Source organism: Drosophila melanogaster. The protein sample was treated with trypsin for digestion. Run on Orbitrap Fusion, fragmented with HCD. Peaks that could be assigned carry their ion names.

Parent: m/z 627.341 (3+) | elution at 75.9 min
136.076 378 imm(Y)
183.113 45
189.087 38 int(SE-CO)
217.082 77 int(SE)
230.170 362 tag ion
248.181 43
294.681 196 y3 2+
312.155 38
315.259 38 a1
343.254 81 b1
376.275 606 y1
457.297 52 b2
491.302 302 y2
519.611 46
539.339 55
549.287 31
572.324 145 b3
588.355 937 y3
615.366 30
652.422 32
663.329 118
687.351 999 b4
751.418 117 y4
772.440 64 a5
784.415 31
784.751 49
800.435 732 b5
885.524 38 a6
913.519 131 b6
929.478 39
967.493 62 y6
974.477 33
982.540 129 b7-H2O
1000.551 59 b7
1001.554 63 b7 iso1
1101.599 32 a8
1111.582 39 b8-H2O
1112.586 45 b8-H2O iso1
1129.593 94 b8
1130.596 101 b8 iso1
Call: [+229.1629]-INDDLISEYPDK[+229.1629] (0.99)
Mods: a TMT 6/10/11-plex tag on the N-terminus and a TMT 6/10/11-plex tag on K12
Calculated monoisotopic mass: 1878.9981 Da
Share of listed intensity explained: 91%
Cleavages seen: 11 of 11
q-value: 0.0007
Source protein: Disks large 1 tumor suppressor protein (dlg1, P31007)
Position in protein: 793-804
Species: Drosophila melanogaster
Neutral mass: 1879.001 Da